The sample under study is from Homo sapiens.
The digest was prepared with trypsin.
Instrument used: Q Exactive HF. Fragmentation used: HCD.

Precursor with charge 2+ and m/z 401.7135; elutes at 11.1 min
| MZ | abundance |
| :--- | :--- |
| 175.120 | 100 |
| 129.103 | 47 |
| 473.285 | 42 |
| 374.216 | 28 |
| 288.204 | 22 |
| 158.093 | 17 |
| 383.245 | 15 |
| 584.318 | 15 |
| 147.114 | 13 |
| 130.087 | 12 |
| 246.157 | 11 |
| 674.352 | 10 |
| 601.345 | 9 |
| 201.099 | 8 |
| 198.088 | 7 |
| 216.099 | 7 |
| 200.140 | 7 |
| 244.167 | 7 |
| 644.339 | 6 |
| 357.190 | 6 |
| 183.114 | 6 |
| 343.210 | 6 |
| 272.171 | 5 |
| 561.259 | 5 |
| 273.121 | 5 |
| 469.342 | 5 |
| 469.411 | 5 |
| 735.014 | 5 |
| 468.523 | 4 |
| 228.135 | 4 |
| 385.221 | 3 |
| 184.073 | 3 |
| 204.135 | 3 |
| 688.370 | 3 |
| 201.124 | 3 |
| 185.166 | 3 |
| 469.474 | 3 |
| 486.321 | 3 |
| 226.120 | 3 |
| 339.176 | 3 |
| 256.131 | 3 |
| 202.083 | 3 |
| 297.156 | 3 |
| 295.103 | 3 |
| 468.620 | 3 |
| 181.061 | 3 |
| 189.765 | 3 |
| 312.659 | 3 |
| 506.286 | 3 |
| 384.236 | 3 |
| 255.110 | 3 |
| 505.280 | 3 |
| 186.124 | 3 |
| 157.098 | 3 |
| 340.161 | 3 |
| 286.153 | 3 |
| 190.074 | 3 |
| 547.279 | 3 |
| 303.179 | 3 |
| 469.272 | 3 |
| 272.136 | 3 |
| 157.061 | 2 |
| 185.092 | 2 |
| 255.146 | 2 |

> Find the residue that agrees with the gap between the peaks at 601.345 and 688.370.
The step is 87.025; serine (S) has residue mass 87.032 and matches it.

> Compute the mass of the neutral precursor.
Result 801.412 Da; calc: (m/z − 1.00728) × 2.

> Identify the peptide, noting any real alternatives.
GGSQVQAR (99%)

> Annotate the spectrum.
y1 = 175.120, y4 = 473.285, y3 = 374.216, y1-NH3 = 158.093, y5-NH3 = 584.318, y2 = 246.157, y5 = 601.345, internal-SQ-H2O = 198.088, internal-SQ = 216.099, internal-QV-CO = 200.140, y3-NH3 = 357.190, internal-GSQ = 273.121, internal-QV = 228.135, b3-H2O = 184.073, y6 = 688.370, b3 = 202.083, internal-GSQ-H2O = 255.110

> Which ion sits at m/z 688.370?
Identity of m/z 688.370: y6 - the last 6 residues (SQVQAR), charge 1+.